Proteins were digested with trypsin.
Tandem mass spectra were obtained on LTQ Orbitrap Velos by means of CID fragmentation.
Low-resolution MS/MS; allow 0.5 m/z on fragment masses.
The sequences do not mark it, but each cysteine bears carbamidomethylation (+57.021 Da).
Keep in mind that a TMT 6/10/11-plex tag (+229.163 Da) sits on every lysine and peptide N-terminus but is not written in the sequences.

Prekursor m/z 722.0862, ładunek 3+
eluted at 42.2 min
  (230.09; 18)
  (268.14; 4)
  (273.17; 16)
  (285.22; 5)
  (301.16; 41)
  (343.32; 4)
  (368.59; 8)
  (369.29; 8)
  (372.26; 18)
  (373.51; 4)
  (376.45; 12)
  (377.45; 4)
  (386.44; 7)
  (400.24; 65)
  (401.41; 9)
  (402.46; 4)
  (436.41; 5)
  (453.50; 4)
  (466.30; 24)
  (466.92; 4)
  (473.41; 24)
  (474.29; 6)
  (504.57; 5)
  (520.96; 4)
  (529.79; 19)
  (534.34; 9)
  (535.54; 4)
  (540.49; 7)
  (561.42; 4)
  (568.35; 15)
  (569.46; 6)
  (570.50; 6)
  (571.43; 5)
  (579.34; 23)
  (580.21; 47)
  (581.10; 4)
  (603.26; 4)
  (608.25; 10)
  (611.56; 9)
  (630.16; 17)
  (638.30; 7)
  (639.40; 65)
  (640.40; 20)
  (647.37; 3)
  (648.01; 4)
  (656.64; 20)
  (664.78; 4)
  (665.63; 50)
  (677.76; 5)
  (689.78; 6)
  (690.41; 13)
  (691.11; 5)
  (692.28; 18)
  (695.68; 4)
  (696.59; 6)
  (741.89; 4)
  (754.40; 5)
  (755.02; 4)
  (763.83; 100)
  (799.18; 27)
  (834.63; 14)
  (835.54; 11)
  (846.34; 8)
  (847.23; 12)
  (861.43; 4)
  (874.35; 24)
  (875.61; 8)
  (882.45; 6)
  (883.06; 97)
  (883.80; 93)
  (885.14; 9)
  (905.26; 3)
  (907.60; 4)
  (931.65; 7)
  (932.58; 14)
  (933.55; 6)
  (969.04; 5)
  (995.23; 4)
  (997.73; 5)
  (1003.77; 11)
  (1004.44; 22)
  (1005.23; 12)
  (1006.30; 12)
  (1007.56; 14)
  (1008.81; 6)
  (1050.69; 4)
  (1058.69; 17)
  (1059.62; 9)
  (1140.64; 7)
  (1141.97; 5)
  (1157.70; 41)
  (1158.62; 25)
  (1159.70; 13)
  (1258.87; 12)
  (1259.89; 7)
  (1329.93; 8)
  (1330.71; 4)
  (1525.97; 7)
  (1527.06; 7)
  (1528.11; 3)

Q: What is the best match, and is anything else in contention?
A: AVPAAPVATPESQSRPK (near certain)

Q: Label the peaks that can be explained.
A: 473.41 = y2+, 931.65 = y6+, 466.30 = y6++, 1157.70 = y8+, 579.34 = y8++, 630.16 = y9++, 665.63 = y10++, 1525.97 = y12+, 763.83 = y12++, 799.18 = y13++, 834.63 = y14++, 883.06 = y15++, 932.58 = y16++, 301.16 = b1+, 400.24 = b2+, 568.35 = b4+, 639.40 = b5+, 1007.56 = b9+, 1140.64 = y8-NH3+, 608.25 = b11-H2O++, 273.17 = a1+, 372.26 = a2+, 401.41 = b2+ 13C, 474.29 = y2+ 13C, 569.46 = b4+ 13C, 640.40 = b5+ 13C, 1158.62 = y8+ 13C, 1527.06 = y12+ 13C

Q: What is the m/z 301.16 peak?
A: Ion b1+ is the peak at m/z 301.16: the first residue (A), charge 1+.